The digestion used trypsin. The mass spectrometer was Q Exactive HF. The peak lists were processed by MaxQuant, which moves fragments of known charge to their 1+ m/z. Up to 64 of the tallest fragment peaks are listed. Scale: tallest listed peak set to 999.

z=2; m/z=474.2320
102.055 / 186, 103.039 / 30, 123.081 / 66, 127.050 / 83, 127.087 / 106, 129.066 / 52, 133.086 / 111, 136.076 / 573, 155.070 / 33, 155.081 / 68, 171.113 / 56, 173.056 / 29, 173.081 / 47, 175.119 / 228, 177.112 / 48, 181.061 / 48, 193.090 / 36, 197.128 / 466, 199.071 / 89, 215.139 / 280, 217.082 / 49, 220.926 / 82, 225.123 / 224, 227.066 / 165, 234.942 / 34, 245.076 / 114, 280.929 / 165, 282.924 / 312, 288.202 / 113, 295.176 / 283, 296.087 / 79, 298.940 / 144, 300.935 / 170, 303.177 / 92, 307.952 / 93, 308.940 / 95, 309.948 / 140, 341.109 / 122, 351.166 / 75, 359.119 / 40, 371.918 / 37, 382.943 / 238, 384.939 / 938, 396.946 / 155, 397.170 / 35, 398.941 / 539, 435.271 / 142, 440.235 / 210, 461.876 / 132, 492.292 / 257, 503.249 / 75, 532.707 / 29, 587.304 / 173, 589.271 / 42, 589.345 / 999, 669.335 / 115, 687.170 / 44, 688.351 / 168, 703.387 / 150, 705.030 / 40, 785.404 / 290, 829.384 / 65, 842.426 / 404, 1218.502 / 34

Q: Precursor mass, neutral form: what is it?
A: 946.449 Da = 2 × (m/z − 1.00728).

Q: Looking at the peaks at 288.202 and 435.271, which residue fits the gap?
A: gap=147.069; residue=phenylalanine (F); residue mass=147.068

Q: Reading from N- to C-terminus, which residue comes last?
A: That is arginine (R).

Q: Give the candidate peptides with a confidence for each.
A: EDNPGFLR
Conf.: secure

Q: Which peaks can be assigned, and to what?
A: 175.119 y1 | 288.202 y2 | 435.271 y3 | 492.292 y4 | 589.345 y5 | 295.176 y5 2+ | 703.387 y6 | 245.076 b2 | 359.119 b3 | 227.066 b2-H2O | 341.109 b3-H2O | 102.055 a1 | 217.082 a2

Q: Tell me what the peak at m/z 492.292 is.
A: m/z 492.292 represents y4, namely the last 4 residues (GFLR), charge 1+.

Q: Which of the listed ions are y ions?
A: y1, y2, y3, y4, y5 and y6.

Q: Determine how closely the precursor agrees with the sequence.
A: Calculated m/z 474.2327 implies an error of -1.5 ppm.

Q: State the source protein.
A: Sll1762 protein (sll1762, P73643), residues 313 to 320.